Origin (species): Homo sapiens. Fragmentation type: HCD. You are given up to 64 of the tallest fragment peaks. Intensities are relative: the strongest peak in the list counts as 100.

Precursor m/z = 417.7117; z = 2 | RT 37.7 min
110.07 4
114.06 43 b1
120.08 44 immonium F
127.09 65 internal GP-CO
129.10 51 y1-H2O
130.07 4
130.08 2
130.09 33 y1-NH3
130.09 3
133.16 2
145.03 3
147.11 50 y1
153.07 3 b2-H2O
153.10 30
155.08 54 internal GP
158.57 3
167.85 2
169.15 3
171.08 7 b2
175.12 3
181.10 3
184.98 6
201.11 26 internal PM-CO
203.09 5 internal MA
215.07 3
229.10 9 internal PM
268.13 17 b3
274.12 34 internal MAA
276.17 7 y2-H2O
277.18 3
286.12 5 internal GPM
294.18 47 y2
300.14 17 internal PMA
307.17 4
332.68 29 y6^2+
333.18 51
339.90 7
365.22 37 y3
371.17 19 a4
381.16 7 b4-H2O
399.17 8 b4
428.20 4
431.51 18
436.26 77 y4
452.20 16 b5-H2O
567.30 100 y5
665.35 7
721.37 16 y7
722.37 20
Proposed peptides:
1) [Acetyl]-AGPMAAFK | 99%
Error: -2.1 ppm | Share of listed intensity explained: 82% | Bond coverage: 7 of 7 | Taxon: Homo sapiens | Residues the ladder does not order: none